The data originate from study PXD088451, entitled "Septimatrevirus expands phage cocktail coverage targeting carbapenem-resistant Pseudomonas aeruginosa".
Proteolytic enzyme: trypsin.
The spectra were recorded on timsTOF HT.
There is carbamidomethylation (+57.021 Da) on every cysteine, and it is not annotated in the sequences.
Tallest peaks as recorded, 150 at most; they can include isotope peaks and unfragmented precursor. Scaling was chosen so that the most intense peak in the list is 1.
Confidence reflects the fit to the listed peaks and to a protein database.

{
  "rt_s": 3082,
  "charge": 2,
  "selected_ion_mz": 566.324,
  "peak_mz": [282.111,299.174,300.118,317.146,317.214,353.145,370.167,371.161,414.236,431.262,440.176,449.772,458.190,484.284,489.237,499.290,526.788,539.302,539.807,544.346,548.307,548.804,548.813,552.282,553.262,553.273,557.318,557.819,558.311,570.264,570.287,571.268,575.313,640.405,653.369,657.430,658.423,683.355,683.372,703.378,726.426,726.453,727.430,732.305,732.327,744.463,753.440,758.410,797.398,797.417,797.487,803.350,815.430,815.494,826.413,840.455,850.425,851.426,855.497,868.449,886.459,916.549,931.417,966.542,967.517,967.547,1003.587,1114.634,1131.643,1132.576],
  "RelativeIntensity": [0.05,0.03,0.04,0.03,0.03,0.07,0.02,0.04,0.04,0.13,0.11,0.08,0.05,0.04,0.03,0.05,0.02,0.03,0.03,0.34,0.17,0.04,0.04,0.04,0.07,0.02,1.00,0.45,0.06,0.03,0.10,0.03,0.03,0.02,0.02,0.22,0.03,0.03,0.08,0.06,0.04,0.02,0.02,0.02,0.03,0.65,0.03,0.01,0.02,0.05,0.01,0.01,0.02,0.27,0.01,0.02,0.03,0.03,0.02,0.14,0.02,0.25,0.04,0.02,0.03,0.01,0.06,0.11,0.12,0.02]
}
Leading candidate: QSTASIINAVK - near certain
PTMs: none | Chemical formula: C48H86N14O17 | Calculated monoisotopic mass: 1130.6295 Da | Protein: Holin (A0A6M4B9V0) | Observed mass: 1130.633 Da | Order not shown by the fragments: V10-K11
Explained peaks: INA internal 299.174, b3-NH3 300.118, b3 317.146, y3 317.214, b4-H2O 370.167, b4-NH3 371.161, y4-NH3 414.236, y4 431.262, y9-H2O++ 449.772, b5-NH3 458.190, y5 544.346, prec-H2O++ 557.318, prec-H2O++ iso1 557.819, b6-H2O 570.287, y6-NH3 640.405, y6 657.430, b7-H2O 683.372, y7-H2O 726.453, y7 744.463, b8-H2O 797.417, y8-H2O 797.487, b8 815.430, y8 815.494, b9-H2O 868.449, b9 886.459, y9 916.549, b10-H2O 967.517, y10 1003.587, prec 1131.643